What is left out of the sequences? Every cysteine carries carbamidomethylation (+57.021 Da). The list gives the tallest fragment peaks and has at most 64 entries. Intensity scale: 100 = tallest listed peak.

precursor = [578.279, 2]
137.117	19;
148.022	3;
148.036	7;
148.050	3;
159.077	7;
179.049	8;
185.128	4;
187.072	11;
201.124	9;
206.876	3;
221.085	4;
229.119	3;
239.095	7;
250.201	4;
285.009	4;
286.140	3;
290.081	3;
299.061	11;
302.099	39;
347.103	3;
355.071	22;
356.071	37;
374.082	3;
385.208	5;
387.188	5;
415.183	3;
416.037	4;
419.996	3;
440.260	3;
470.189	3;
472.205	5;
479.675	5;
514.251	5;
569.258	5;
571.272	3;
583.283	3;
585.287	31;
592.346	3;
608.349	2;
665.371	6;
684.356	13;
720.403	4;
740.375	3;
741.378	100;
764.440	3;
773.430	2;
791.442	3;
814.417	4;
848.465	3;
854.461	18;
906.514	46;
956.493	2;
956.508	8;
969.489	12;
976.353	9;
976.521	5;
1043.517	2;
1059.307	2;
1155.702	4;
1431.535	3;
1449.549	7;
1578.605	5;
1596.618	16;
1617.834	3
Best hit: DADIGVAEAER(+10) 0.99
PTMs: a heavy SILAC label on R11
Intensity explained: 47%
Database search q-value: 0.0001
Protein match: Flotillin-2 (FLOT2, Q14254)
Neutral mass: 1154.543 Da
Interpreted peaks: [(741.378, "y7"), (302.099, "b3"), (585.287, "y5"), (854.461, "y8"), (684.356, "y6"), (969.489, "y9"), (187.072, "b2"), (201.124, "int(DI-CO)"), (159.077, "a2"), (514.251, "y4"), (387.188, "a4"), (472.205, "b5"), (385.208, "y3"), (185.128, "y1"), (571.272, "b6"), (229.119, "int(DI)"), (286.140, "int(DIG)"), (415.183, "b4")]

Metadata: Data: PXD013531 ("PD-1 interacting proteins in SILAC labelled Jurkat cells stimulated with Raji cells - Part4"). The sample is from Homo sapiens. Experimental condition: strain: Jurkat T cells with heavy-labelled Raji B cells; material: PD-1-OST affinity-purified complexes from cell lysate; extract: Strep-Tactin affinity purification. Protease for the digest: trypsin. What were the spectra measured on? Orbitrap Fusion Lumos. Processing: isotope clusters collapsed and converted to charge 1; other peaks left as measured.